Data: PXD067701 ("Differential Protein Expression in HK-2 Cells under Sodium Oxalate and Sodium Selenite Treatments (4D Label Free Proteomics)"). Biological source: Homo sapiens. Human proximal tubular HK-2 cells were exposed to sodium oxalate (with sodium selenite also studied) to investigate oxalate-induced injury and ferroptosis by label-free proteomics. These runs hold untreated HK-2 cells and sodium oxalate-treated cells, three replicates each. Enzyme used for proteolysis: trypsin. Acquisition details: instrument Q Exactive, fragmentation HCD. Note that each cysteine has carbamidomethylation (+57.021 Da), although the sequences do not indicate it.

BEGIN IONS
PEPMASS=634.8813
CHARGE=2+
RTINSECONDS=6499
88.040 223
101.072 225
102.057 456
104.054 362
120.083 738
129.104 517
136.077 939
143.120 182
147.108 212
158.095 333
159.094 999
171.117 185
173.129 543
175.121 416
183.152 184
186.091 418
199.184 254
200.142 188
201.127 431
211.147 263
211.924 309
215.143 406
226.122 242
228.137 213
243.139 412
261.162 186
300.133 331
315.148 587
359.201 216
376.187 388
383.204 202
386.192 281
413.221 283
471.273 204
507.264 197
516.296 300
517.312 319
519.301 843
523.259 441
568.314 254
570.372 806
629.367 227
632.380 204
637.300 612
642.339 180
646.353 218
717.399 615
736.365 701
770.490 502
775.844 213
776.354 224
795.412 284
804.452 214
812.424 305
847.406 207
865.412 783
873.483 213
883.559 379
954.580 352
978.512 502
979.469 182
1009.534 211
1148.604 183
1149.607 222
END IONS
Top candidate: AGWALSIPLVNK, 0.75
Precursor neutral mass: 1267.748 Da
Ions assigned: 101.072 is a2; 129.104 is y1-H2O; 159.094 is imm. W; 261.162 is y2; 315.148 is b3; 386.192 is b4; 570.372 is y5; 770.490 is y7; 883.559 is y8; 954.580 is y9